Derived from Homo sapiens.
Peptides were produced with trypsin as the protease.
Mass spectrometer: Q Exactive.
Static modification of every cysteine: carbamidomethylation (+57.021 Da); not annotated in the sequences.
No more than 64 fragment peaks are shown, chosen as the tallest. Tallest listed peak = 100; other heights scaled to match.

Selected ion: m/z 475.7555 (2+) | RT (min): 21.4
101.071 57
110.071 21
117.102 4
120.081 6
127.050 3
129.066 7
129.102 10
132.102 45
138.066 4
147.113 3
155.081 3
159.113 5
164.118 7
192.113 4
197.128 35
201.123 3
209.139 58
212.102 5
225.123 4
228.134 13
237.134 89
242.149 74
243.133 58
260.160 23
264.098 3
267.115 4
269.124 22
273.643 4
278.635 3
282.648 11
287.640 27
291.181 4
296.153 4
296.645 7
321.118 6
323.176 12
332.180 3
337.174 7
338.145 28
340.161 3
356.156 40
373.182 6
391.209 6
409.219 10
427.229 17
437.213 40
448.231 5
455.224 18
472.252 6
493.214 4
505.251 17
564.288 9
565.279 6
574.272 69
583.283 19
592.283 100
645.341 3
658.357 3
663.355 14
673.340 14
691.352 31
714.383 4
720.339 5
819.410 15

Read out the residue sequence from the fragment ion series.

The precursor sits at m/z 475.7555 with charge 2+, so the neutral mass is 949.496 Da.

y series, read from the C-terminus, beginning at water plus a proton (19.018):
y1 132.102: +113.084 = L/I
y2 260.160: +128.058 = Q
y 714.383: +454.223 = an unread stretch
The last y ion falls 236.12 short of MH+, which corresponds to a gap that could be H + V

b series, reading in from the N-terminus, initial value a proton (1.007):
b2 237.134: +236.127 = a gap that could be H + V
b4 391.209: +154.075 = a gap that could be G + P
b5 448.231: +57.022 = G
b6 505.251: +57.020 = G
b7 592.283: +87.032 = S
b8 691.352: +99.069 = V
b9 819.410: +128.058 = Q
Remaining mass between the last b ion and MH+ - H2O: 113.08 = L/I

Reading, N- to C-terminus: <236.127><154.075>GGSVQL (unresolved stretches are given as masses). L is written for L/I.

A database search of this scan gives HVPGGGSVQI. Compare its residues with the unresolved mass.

236.127: HV, 236.127 by calculation
154.075: PG, 154.074 by calculation
Peptide mass: 949.498 Da (calculated).

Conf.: 0.99
Fragment matches: b7 (592.283), b2 (237.134), y2-H2O (242.149), b7-H2O (574.272), y2-NH3 (243.133), a2 (209.139), Q immonium (101.071), y1 (132.102), internal-PGGGS (356.156), internal-VP (197.128), b8 (691.352), b7-H2O^2+ (287.640), y2 (260.160), internal-PGGG (269.124), H immonium (110.071), internal-PGGGSV (455.224), b6 (505.251), b9 (819.410), a8 (663.355), b8-H2O (673.340), internal-VQ (228.134), a7 (564.288), b7^2+ (296.645), b8-H2O^2+ (337.174), b4 (391.209), b5 (448.231), internal-PGG (212.102), y8 (714.383), internal-PG (155.081)